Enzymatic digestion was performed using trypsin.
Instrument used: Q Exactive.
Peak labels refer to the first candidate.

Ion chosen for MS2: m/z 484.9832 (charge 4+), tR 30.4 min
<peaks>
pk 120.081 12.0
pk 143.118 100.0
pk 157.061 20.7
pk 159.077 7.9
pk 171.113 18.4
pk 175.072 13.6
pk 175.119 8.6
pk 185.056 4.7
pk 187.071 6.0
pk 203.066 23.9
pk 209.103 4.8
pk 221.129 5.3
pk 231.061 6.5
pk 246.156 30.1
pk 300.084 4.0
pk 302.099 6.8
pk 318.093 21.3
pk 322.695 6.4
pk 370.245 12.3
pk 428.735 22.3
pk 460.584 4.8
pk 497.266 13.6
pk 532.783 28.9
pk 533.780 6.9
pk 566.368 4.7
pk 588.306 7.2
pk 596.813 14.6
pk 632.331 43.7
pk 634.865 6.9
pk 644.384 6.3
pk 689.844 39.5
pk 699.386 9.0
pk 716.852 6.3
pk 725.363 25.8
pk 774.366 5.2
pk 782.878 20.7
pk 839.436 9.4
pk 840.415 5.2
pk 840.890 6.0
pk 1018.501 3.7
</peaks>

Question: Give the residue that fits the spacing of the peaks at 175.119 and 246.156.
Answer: A difference of 71.037 is observed; it matches alanine (A), residue mass 71.037.

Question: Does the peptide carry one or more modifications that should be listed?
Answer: No, none.

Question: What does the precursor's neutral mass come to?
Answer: 1935.904 Da, found by subtracting 1.00728 from the m/z and multiplying the difference by 4.

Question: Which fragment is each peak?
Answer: y1 175.12, y2 246.16, y5 644.38, y5++ 322.70, y7++ 428.74, y8++ 497.27, y9++ 532.78, y10++ 596.81, y11++ 632.33, y12++ 689.84, y13++ 725.36, y14++ 782.88, b2 171.11, y7-NH3 839.44, y13-NH3++ 716.85, y14-NH3++ 774.37, a2 143.12, int DA-CO 159.08, int SD-CO 175.07, int SD-H2O 185.06, int DA 187.07, int SD 203.07, int AH 209.10, int DD 231.06, int SDD-H2O 300.08, int DDA 302.10, int SDD 318.09

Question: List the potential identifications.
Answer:
- GISDDADAQAHPDRLEAR [confident, 99%]

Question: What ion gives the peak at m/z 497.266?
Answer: That peak, m/z 497.266, is y8++: the last 8 residues (HPDRLEAR), charge 2+.